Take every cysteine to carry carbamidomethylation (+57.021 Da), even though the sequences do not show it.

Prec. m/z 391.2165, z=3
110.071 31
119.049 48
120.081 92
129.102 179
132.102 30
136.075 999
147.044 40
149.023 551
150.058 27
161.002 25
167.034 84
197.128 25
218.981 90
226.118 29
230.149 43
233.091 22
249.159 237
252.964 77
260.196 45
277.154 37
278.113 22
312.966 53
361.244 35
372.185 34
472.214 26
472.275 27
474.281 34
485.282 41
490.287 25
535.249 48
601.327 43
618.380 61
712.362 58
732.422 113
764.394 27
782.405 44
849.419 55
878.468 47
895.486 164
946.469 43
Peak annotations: y1 (132.102), y2 (260.196), y3 (361.244), y4 (490.287), y5 (618.380), y6 (732.422), y7 (895.486), b2 (277.154), y4-H2O (472.275), y7-NH3 (878.468), a2 (249.159), internal TK (230.149), internal YN (278.113), internal NKE (372.185), internal YNKE (535.249), Y immonium (136.075)
Peptide candidates:
* YLYNKETKL (almost certain)
Modified residues: none
Precursor mass error: -0.7 ppm
Cleavages seen: 7 of 8
Precursor neutral mass: 1170.628 Da
Stretches of unproven order: Y1-L2

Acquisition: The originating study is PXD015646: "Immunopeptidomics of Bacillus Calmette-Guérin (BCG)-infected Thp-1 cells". Experimental condition: organism: Homo sapiens infected with Mycobacterium bovis BCG; strain: THP-1; material: macrophage-like cells (PMA-differentiated); treatment: infection with BCG-GFP; extract: HLA class I-bound peptides (W6/32 immunoprecipitation); fraction: pooled odd HPLC fractions. The peptides were analyzed without enzymatic digestion. Acquisition instrument: Orbitrap Fusion Lumos.